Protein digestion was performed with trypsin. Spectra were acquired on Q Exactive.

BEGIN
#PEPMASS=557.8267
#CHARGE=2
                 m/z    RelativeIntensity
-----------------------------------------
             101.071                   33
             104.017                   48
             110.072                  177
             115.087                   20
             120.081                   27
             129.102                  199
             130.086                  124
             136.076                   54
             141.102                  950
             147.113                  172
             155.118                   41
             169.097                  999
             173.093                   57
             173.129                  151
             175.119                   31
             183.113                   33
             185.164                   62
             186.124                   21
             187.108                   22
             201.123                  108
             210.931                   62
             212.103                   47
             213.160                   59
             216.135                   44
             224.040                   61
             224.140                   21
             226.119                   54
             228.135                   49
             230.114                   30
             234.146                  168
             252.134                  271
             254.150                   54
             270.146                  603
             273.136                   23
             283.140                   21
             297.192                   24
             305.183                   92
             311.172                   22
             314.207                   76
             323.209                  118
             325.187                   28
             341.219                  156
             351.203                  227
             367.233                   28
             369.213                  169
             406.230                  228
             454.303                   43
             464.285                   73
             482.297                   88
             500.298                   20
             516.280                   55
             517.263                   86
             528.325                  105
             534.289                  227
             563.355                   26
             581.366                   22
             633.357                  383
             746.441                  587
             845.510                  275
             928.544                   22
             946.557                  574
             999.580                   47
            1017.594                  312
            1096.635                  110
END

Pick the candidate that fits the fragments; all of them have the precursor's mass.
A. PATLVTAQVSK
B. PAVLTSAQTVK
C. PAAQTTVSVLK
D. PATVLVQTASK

PATVLVQTASK, labeled D. Matched ions (b and y): 9 for A, 6 for B, 4 for C and 15 for D.

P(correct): 99%
Peak assignments: 169.097 b2 | 141.102 a2 | 270.146 b3 | 746.441 y7 | 946.557 y9 | 633.357 y6 | 1017.594 y10 | 845.510 y8 | 252.134 b3-H2O | 406.230 y4 | 534.289 y5 | 351.203 b4-H2O | 129.102 y1-H2O | 147.113 y1 | 369.213 b4 | 234.146 y2 | 341.219 a4 | 173.129 TV-CO internal | 130.086 y1-NH3 | 201.123 TV internal | 305.183 y3 | 482.297 b5 | 517.263 y5-NH3 | 314.207 TVL internal | 464.285 b5-H2O | 185.164 VL-CO internal | 213.160 VL internal | 173.093 AT internal | 516.280 y5-H2O | 228.135 VQ internal | 999.580 y10-H2O | 212.103 QT-H2O internal | 216.135 y2-H2O | 454.303 a5 | 101.071 immonium Q | 183.113 TV-H2O internal | 230.114 QT internal | 563.355 b6-H2O | 928.544 y9-H2O | 581.366 b6 | 500.298 y10-H2O++